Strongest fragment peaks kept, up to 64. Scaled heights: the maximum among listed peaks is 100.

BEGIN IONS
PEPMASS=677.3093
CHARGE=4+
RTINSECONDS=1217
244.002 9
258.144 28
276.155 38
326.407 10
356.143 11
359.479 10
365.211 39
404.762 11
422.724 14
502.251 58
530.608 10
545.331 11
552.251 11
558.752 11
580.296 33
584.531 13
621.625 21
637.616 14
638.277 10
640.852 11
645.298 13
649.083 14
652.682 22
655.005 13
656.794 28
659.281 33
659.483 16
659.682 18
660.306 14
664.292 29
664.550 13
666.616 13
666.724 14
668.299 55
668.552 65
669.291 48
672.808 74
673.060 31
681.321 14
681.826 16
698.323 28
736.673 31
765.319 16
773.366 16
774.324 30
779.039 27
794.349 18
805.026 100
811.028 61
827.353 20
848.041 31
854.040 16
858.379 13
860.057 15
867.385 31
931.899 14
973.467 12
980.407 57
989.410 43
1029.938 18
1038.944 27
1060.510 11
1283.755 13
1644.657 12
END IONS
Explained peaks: 276.155 (y2), 502.251 (y4), 365.211 (y6++), 422.724 (y7++), 1060.510 (y9), 580.296 (y10++), 681.321 (y12++), 973.467 (b8), 774.324 (b13++), 931.899 (b16++), 989.410 (b17++), 1038.944 (b18++), 811.028 (b21+++), 854.040 (b22+++), 258.144 (y2-H2O), 794.349 (y14-NH3++), 827.353 (b7-H2O), 664.292 (b11-H2O++), 765.319 (b13-H2O++), 980.407 (b17-H2O++), 1029.938 (b18-H2O++), 672.808 (precursor-H2O++++), 673.060 (precursor-NH3++++), 356.143 (PEE internal), 681.826 (y12++ isotope)
Ranking:
#1 ENEKNTEKEQDSDVSEDVKPEEK [99%]
Calculated monoisotopic mass: 2705.2152 Da | Precursor mass error: -2.6 ppm | Bonds covered: 10 of 22 | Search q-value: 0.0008 | Protein match: SWI/SNF complex subunit SMARCC1 (Smarcc1, P97496) | Organism: Mus musculus

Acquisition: The specimen is from Mus musculus. Sample conditions: strain: mouse embryonic stem cells; material: nuclear extract; treatment: DSSO cross-linking; extract: anti-ARID1A immunoprecipitation, high-pH reversed-phase fractionated. Protease for the digest: trypsin. Instrument: Orbitrap Fusion Lumos; fragmentation: CID.